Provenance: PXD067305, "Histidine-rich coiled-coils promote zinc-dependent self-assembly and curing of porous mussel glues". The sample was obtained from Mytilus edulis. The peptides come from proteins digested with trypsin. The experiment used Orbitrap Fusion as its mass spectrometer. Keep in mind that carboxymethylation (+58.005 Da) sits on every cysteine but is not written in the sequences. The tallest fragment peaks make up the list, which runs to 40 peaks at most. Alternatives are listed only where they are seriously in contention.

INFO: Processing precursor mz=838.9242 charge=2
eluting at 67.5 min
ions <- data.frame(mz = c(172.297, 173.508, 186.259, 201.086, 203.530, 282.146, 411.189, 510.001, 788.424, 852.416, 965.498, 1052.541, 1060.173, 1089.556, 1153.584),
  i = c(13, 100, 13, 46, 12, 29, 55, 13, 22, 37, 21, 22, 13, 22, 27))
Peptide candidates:
1) [Gln->pyro-Glu]-QVAELTSITDQLTM[Oxidation]K - 0.90
Elemental formula: C71H121N17O27S
Explained intensity: 53%
Protein match: Paramyosin (MEDL_24660, A0A8S3RM96)
Organism: Mytilus edulis
Order not shown by the fragments: Q1-A3, T9-K15
Peak assignments: 201.086 [AE internal], 282.146 [b3], 411.189 [b4], 852.416 [y7], 965.498 [y8], 1052.541 [y9], 1153.584 [y10]